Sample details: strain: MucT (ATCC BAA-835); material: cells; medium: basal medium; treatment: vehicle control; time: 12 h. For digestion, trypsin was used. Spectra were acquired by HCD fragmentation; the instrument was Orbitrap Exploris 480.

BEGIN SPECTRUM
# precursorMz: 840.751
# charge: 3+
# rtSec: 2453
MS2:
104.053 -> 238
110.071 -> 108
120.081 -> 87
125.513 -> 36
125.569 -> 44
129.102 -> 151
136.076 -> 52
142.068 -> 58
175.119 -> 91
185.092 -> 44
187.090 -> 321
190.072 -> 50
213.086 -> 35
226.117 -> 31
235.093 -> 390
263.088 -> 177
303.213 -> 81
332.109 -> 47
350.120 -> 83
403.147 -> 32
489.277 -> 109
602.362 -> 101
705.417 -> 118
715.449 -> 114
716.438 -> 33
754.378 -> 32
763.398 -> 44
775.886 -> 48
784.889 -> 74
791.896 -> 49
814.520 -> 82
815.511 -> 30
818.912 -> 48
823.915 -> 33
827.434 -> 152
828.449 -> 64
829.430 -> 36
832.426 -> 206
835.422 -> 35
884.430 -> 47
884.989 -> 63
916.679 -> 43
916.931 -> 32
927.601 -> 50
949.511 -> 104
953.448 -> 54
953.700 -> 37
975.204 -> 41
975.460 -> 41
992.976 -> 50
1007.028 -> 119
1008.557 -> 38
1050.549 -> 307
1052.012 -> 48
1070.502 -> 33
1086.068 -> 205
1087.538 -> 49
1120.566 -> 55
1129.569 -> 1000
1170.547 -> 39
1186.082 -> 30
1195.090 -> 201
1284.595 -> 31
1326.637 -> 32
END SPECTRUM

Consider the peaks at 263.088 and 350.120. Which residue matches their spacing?
gap=87.032; residue=serine (S); residue mass=87.032

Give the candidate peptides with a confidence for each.
MMSASDELMDRYYLVLLGEKR (99%)

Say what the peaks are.
104.053,immonium M
136.076,immonium Y
175.119,y1
235.093,a2
263.088,b2
303.213,y2
332.109,b3-H2O
350.120,b3
403.147,b4-H2O
489.277,y4
602.362,y5
705.417,y11 2+
715.449,y6
814.520,y7
828.449,y13 2+
884.989,y14 2+
927.601,y8
949.511,y15 2+
1007.028,y16 2+
1050.549,y17 2+
1086.068,y18 2+
1120.566,y19-H2O 2+
1129.569,y19 2+
1186.082,y20-H2O 2+
1195.090,y20 2+

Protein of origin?
Tyrosine--tRNA ligase (Amuc_0140, B2ULU0), residues 247 to 267.

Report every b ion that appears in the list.
b2 and b3.